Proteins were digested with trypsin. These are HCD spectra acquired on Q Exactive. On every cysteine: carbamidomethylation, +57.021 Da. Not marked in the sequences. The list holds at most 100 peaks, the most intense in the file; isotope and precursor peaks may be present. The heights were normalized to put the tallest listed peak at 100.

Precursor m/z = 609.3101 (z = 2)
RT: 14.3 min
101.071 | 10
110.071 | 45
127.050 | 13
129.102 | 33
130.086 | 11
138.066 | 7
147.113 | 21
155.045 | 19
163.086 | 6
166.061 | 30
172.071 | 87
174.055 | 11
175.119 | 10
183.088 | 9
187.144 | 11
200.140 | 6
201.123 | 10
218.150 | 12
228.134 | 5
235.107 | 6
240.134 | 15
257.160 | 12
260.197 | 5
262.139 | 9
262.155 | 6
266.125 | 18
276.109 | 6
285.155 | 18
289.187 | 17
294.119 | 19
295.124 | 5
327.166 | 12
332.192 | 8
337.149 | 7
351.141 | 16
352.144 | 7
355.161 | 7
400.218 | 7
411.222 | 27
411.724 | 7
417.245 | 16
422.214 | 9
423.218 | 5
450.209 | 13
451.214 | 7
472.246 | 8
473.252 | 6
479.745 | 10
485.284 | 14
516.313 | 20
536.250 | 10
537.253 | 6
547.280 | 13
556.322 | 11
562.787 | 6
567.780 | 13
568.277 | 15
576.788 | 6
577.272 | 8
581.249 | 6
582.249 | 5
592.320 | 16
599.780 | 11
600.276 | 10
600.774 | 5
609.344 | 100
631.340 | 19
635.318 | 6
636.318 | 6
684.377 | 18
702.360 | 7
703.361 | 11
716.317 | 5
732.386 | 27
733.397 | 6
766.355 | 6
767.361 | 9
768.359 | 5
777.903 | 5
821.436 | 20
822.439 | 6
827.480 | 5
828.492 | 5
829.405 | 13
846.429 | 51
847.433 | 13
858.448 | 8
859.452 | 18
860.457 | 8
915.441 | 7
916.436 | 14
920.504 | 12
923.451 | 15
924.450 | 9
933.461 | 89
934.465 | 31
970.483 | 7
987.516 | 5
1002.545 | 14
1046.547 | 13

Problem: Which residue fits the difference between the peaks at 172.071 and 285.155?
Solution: The spacing of 113.084 matches leucine or isoleucine (L/I), whose residue mass is 113.084.

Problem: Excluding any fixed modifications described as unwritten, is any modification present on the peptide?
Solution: No, none to report.

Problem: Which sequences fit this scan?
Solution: GNLSNTDVQAAK [99%]

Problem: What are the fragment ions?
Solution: 101.07 is Q immonium; 129.10 is y1-H2O; 130.09 is y1-NH3; 147.11 is y1; 155.05 is b2-NH3; 172.07 is b2; 200.14 is y2-H2O; 201.12 is y2-NH3; 218.15 is y2; 257.16 is a3; 285.16 is b3; 289.19 is y3; 355.16 is b4-NH3; 400.22 is y4-NH3; 417.25 is y4; 516.31 is y5; 631.34 is y6; 732.39 is y7; 829.41 is y8-NH3; 846.43 is y8; 847.43 is y8 iso1; 916.44 is y9-NH3; 933.46 is y9; 934.47 is y9 iso1; 1046.55 is y10

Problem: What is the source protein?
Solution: Cytochrome b-c1 complex subunit 2, mitochondrial (UQCRC2, P22695), residues 364 to 375.

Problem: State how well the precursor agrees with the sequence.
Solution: The calculated m/z is 609.3097, so the error is +0.7 ppm.